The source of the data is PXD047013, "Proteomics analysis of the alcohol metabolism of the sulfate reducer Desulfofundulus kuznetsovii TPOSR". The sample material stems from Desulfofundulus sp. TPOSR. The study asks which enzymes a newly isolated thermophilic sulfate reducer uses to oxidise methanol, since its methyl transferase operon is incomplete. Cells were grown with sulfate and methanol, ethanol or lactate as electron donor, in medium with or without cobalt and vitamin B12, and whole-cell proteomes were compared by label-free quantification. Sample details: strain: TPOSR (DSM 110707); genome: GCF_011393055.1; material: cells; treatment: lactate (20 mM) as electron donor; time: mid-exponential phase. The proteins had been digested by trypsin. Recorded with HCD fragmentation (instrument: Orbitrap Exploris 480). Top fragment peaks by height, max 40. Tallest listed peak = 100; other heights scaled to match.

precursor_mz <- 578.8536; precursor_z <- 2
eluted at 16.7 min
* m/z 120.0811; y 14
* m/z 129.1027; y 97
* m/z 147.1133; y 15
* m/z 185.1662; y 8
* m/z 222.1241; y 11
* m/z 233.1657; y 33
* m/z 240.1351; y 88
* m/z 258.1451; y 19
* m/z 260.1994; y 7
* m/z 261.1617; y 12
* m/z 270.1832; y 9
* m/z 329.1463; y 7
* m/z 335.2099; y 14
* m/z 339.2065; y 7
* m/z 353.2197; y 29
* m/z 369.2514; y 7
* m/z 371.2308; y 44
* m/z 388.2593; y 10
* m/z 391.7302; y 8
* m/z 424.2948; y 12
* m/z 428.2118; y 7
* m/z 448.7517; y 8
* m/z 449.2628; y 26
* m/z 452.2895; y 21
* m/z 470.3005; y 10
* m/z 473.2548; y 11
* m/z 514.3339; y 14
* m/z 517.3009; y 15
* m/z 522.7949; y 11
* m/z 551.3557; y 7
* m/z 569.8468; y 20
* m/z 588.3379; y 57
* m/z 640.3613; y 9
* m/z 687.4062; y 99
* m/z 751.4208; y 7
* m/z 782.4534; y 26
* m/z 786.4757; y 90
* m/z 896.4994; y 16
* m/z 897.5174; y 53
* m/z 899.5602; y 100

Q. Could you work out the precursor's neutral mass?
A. Take the m/z, subtract 1.00728, multiply what remains by 2, and you get 1155.693 Da.

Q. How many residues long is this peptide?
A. Number of residues: 10.

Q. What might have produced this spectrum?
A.
1. EKLVVAEQLK | 99%

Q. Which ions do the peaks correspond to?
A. 147.1133 = y1; 260.1994 = y2; 388.2593 = y3; 517.3009 = y4; 588.3379 = y5; 687.4062 = y6; 786.4757 = y7; 899.5602 = y8; 514.3339 = y9²⁺; 258.1451 = b2; 371.2308 = b3; 470.3005 = b4; 897.5174 = b8; 449.2628 = b8²⁺; 129.1027 = y1-H2O; 240.1351 = b2-H2O; 353.2197 = b3-H2O; 452.2895 = b4-H2O; 551.3557 = b5-H2O; 569.8468 = prec-H2O²⁺; 270.1832 = internal-VVA; 329.1463 = internal-AEQ